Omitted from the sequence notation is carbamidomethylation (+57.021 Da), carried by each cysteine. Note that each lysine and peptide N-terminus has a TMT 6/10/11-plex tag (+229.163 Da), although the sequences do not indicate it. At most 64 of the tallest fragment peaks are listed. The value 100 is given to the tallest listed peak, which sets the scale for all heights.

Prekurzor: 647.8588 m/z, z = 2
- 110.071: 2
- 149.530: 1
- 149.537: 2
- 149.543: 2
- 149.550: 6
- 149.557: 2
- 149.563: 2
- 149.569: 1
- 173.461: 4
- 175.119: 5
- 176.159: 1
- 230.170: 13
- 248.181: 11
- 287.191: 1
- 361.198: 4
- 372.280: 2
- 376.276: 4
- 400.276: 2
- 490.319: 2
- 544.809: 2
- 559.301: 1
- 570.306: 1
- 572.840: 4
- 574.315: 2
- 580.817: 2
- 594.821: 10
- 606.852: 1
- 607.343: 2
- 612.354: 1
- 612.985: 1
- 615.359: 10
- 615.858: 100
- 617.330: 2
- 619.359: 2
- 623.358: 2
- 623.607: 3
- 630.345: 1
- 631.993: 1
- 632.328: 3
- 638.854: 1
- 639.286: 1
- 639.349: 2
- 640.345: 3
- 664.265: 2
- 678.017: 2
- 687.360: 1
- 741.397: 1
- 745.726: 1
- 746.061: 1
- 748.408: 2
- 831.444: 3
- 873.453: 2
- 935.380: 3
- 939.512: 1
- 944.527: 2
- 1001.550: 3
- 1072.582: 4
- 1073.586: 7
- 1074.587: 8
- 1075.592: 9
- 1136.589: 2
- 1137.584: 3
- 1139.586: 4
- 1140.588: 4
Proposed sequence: GLM(+15.99)EENK
Confidence: 0.90
Next best: none in contention
Mods: oxidation on M3
Theoretical neutral mass: 1293.7004 Da
Share of listed intensity explained: 48%
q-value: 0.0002
Source protein: Dynein axonemal heavy chain 7 (DNAH7, Q8WXX0)
Location: 1633-1639
Order taken from the database: none
Assigned peaks: 615.858 -> p-CH4SO++; 230.170 -> tag ion; 376.276 -> y1; 831.444 -> y5-CH4SO; 400.276 -> b2; 490.319 -> y2; 619.359 -> y3; 372.280 -> a2; 639.349 -> p-NH3++; 944.527 -> y6-CH4SO; 748.408 -> y4; 287.191 -> b1; 741.397 -> b5-CH4SO; 638.854 -> p-H2O++; 612.354 -> b4-CH4SO

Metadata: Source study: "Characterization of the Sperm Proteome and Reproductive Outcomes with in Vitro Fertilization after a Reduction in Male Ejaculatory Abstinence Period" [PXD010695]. Taxonomy: Homo sapiens. Sample details: material: sperm from semen; clinical group: normal. The proteins underwent trypsin digestion. Fragment spectra were generated by HCD and measured on Orbitrap Fusion.